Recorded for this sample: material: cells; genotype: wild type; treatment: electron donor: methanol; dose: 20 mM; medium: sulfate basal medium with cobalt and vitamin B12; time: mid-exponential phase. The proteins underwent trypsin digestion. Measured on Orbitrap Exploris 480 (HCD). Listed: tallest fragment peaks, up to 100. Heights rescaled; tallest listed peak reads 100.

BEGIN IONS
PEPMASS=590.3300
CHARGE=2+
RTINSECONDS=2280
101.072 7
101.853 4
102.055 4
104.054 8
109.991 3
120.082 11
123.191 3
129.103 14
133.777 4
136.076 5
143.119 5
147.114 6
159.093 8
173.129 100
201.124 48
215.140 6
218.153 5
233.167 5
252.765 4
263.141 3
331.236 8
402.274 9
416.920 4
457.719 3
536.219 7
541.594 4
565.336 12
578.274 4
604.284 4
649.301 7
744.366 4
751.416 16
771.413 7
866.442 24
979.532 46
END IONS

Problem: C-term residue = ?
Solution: K = lysine.

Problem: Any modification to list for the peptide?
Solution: Nope.

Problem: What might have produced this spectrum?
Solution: TVLDWYALAK [99%]

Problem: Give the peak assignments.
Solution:
  129.103 y1-H2O
  136.076 Imm-Y
  147.114 y1
  159.093 Imm-W
  173.129 a2
  201.124 b2
  218.153 y2
  331.236 y3
  402.274 y4
  536.219 int. DWYA
  565.336 y5
  751.416 y6
  866.442 y7
  979.532 y8

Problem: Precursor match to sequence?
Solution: m/z (calc) = 590.3241; error = +10.1 ppm.

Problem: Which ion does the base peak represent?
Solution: The ion a2 gives the peak at m/z 173.129; it corresponds to the first 2 residues (TV), charge 1+, minus CO.

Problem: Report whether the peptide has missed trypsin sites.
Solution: No, none.